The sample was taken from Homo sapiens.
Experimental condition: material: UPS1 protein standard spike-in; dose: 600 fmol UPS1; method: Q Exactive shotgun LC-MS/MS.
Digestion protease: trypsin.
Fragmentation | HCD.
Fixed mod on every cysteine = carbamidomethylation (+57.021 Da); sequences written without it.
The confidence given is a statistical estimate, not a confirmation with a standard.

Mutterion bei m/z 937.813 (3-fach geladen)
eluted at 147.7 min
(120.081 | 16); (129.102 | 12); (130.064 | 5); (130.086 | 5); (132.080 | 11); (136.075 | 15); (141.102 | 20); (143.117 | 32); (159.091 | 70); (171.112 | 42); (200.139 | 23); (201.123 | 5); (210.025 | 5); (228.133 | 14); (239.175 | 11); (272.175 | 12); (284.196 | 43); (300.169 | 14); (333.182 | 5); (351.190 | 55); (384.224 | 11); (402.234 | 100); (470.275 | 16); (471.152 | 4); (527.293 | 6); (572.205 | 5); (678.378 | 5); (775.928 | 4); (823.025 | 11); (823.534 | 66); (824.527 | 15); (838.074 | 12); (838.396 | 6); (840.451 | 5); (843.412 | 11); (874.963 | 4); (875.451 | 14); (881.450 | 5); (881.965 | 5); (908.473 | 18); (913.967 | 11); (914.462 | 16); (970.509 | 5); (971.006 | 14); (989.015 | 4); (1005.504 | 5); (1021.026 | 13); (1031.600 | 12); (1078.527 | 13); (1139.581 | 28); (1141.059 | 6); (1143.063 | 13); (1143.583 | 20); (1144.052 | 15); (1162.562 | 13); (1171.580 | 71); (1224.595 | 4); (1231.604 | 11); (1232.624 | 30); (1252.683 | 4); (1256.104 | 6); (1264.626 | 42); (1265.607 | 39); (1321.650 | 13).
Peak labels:
402.234,y4
678.378,y6
775.928,y13^2
840.451,y14^2
913.967,y15^2
970.509,y16^2
1021.026,y17^2
1143.063,y19^2
1171.580,y20^2
1264.626,y21^2
843.412,y21^3
171.112,b2
284.196,b3
470.275,b4
527.293,b5
129.102,y1-H2O
130.086,y1-NH3
384.224,y4-H2O
881.965,y15-CH4SO^2
1139.581,y20-CH4SO^2
1162.562,y20-H2O^2
1232.624,y21-CH4SO^2
1256.104,y21-NH3^2
143.117,a2
272.175,internal IW-CO
300.169,internal IW
136.075,imm(Y)
159.091,imm(W)
914.462,y15^2 M+1
ID: GIIWGEDTLM(+15.99)EYLENPKKYIPGTK
Match probability: 90%
Molecular formula: C129H199N29O39S
Calculated mass: 2810.4201 Da
Explained intensity: 57%
Bonds covered: 11 of 23
Species: Homo sapiens
Observed mass: 2810.417 Da
Order not fixed by the main ion series: G1-I2, E6-D7, Y12-K18, Y19-I20, P21-K24